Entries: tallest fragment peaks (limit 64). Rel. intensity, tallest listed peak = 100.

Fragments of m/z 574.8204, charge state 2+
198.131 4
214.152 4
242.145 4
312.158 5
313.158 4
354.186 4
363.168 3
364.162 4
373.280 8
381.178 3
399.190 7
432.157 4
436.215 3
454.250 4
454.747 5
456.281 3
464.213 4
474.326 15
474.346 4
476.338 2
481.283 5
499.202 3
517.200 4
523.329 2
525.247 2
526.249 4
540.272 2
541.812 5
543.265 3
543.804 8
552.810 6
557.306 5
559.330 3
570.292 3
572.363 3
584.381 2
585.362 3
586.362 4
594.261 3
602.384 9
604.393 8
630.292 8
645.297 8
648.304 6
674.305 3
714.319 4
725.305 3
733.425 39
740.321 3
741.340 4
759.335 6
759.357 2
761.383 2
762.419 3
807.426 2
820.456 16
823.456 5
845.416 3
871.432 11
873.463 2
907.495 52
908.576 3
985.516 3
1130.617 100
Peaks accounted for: y3 +LLK = 373.280, y4 +T = 474.326, y5 +Q = 602.384, y6 +M = 733.425, y7 +S = 820.456, y8 +S = 907.495, y8 2+ = 454.250, y5-NH3 = 585.362, b4-NH3 = 399.190, b7-NH3 = 759.335, b8-H2O = 871.432, a2 = 214.152, internal QTLL = 456.281
Leading candidate: QLSSMQTLLK (confidence 0.99)
Modifications: none; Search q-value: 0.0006; Protein match: Outer membrane protein, cobalt-zinc-cadmium efflux system (SAMN05444388_10747, A0A1M5QJG1); Location: 146-155; Protein's organism: Flavobacterium johnsoniae; Measured neutral mass: 1147.626 Da

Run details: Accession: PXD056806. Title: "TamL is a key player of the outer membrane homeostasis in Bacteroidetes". Derived from Flavobacterium johnsoniae. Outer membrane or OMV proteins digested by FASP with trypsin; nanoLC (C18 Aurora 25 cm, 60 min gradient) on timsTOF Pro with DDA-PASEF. Sample conditions: medium: CYE medium. Digestion of the proteins employed trypsin. Acquisition was done on timsTOF Pro.